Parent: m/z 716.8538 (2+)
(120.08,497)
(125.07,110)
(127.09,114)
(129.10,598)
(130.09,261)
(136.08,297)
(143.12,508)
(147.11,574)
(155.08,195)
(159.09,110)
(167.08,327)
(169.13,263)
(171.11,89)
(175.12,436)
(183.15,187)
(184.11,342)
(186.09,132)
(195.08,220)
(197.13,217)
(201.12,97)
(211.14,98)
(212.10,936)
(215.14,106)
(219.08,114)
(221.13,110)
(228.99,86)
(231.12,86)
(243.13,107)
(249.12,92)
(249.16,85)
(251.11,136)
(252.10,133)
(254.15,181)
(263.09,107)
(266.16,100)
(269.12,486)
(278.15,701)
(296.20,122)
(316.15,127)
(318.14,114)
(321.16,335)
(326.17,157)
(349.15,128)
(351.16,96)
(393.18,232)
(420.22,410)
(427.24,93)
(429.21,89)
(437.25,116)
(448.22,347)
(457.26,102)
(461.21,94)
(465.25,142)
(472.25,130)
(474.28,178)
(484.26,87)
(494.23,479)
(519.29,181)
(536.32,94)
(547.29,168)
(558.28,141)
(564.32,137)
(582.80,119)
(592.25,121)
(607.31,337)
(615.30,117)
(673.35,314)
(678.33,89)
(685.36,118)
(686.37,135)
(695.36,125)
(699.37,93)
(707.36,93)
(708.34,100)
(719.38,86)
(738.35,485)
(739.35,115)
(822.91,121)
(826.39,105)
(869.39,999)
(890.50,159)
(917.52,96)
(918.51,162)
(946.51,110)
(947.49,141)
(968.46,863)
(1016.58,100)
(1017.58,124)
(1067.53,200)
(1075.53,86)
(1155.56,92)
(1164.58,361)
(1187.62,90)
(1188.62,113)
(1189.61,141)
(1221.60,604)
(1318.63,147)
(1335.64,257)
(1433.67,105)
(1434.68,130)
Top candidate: PNGPVVMMITDMK
Probability correct: 99%
Mods: none
Elemental formula: C61H105N15O18S3
Calculated mass: 1431.6924 Da
Precursor error: +0.4 ppm
Explained intensity: 59%
Bond coverage: 12 of 12
Measured neutral mass: 1431.693 Da
Cleavage: one end was not made by the enzyme
Order not shown by the fragments: none
Labelled peaks:
* 127.09 = internal GP-CO
* 129.10 = y1-H2O
* 130.09 = y1-NH3
* 147.11 = y1
* 155.08 = internal GP
* 169.13 = internal PV-CO
* 184.11 = a2
* 195.08 = b2-NH3
* 197.13 = internal PV
* 212.10 = b2
* 215.14 = internal IT
* 231.12 = internal VM
* 251.11 = b3-H2O
* 252.10 = b3-NH3
* 254.15 = internal GPV
* 263.09 = internal MM
* 269.12 = b3
* 278.15 = y2
* 296.20 = internal PVV
* 349.15 = b4-NH3
* 393.18 = y3
* 427.24 = internal PVVM
* 448.22 = b5-NH3
* 461.21 = internal MITD
* 465.25 = b5
* 494.23 = y4
* 547.29 = b6-NH3
* 558.28 = internal PVVMM
* 582.80 = y10++
* 607.31 = y5
* 678.33 = b7-NH3
* 695.36 = b7
* 708.34 = precursor-NH3++
* 738.35 = y6
* 826.39 = b8
* 869.39 = y7
* 968.46 = y8
* 1067.53 = y9
* 1155.56 = b11
* 1164.58 = y10
* 1221.60 = y11
* 1318.63 = y12-NH3
* 1335.64 = y12

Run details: The sample: organism: Metallosphaera javensis and Candidatus Micrarchaeota ARM-1; material: whole cells; treatment: co-culture with symbiont ARM-1. The protease used was trypsin. Fragmentation: HCD; instrument: Orbitrap Exploris 480.